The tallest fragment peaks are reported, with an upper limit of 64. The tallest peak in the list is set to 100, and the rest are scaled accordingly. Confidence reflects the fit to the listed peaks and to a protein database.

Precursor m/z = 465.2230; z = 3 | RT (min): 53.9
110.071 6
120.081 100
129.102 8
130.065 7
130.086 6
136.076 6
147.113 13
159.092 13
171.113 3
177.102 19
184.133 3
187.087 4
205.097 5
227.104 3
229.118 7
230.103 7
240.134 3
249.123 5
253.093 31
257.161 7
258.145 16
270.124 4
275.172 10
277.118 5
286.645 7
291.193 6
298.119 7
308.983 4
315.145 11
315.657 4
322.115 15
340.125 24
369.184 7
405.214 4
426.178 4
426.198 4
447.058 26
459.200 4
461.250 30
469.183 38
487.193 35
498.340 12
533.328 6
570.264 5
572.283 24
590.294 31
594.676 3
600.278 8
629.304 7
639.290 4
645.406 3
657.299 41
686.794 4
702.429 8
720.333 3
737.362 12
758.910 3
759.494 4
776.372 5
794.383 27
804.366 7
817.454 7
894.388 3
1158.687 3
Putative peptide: DHSFLGFEWQK, probability 99%
Formula: C66H88N16O18; Matched intensity: 79%; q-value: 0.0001; From protein: Src kinase-associated phosphoprotein 2 (SKAP2, O75563); Position in protein: 129-139; Protein's organism: Homo sapiens; Order not shown by the fragments: D1-H2
Ion assignments: 110.071: imm(H); 120.081: imm(F); 129.102: y1-H2O; 130.086: y1-NH3; 147.113: y1; 159.092: imm(W); 171.113: internal-LG; 177.102: internal-GF-CO; 205.097: internal-GF; 249.123: internal-FE-CO; 253.093: b2; 257.161: y2-H2O; 258.145: y2-NH3; 275.172: y2; 277.118: internal-FE; 286.645: y4-H2O 2+; 315.145: internal-WQ; 322.115: b3-H2O; 340.125: b3; 369.184: y5 2+; 405.214: internal-SFLG; 459.200: a4; 461.250: y3; 469.183: b4-H2O; 487.193: b4; 572.283: y4-H2O; 590.294: y4; 600.278: b5; 629.304: a6; 639.290: b6-H2O; 657.299: b6; 720.333: y5-NH3; 737.362: y5; 776.372: y6-H2O; 794.383: y6; 804.366: b7

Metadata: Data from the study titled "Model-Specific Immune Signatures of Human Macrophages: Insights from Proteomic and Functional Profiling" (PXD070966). The sample under study is from Homo sapiens. Sample details: material: PBMC-derived macrophages; treatment: untreated; time: 48 h; medium: RPMI-1640 with 5% human serum and M-CSF. Protease used: trypsin. Instrument and fragmentation method: Orbitrap Exploris 480, HCD.